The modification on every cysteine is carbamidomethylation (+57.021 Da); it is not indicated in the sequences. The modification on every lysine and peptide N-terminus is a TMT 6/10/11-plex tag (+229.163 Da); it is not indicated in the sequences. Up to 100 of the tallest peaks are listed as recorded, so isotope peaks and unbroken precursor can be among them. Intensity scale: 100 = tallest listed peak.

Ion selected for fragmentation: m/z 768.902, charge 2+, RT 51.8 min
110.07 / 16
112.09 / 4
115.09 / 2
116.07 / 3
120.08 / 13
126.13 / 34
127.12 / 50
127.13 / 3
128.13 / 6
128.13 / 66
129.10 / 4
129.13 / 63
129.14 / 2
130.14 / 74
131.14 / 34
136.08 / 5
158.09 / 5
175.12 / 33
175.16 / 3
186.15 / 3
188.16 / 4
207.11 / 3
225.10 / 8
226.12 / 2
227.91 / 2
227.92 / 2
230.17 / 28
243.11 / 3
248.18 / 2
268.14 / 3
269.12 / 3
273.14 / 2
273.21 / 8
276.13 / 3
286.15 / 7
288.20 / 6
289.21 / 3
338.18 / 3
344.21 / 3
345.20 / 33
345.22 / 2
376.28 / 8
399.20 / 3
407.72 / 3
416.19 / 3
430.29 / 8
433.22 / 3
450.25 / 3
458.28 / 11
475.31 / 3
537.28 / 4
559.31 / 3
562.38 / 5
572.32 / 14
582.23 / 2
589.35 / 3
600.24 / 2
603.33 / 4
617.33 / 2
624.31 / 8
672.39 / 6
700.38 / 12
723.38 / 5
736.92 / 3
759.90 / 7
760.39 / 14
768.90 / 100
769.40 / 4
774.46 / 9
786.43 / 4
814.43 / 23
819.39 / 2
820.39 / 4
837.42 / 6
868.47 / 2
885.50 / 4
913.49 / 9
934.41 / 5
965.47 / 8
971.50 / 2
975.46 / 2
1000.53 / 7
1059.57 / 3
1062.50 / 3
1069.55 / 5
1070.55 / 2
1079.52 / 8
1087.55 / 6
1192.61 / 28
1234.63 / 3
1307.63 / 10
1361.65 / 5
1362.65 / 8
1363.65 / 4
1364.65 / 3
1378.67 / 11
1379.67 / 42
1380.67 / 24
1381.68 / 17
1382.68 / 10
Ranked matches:
1) DLNQNVSSFQR: 99%
Calculated mass: 1535.7895 Da | Explained intensity: 73% | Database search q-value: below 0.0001 | Protein match: V-type proton ATPase 116 kDa subunit a 2 (ATP6V0A2, Q9Y487) | Protein's organism: Homo sapiens | Stretches of unproven order: none
Peak labels:
- imm R-17, 112.09
- imm F, 120.08
- reporter ion, 126.13
- reporter ion, 127.12
- reporter ion, 127.13
- reporter ion, 128.13
- reporter ion, 128.13
- reporter ion, 129.13
- reporter ion, 129.14
- reporter ion, 130.14
- reporter ion, 131.14
- y1-17, 158.09
- y1, 175.12
- whole tag, 230.17
- internal NQ, 243.11
- internal FQ, 276.13
- y2-17, 286.15
- b1, 345.20
- a2, 430.29
- y3-17, 433.22
- y3, 450.25
- b2, 458.28
- y4, 537.28
- b3, 572.32
- y5, 624.31
- a4, 672.39
- b4, 700.38
- y6, 723.38
- precursor-18^2, 759.90
- precursor-17^2, 760.39
- precursor^2, 768.90
- precursor^2+i, 769.40
- a5, 786.43
- b5, 814.43
- y7-17, 820.39
- y7, 837.42
- a6, 885.50
- b6, 913.49
- y8, 965.47
- b7, 1000.53
- a8, 1059.57
- y9-17, 1062.50
- b8-18, 1069.55
- b8-18+i, 1070.55
- y9, 1079.52
- b8, 1087.55
- y10, 1192.61
- b9, 1234.63

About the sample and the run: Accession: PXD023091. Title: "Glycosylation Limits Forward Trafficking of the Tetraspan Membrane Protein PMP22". The biological source of the sample is Homo sapiens. The proteins had been digested by trypsin. Fragmentation technique: HCD.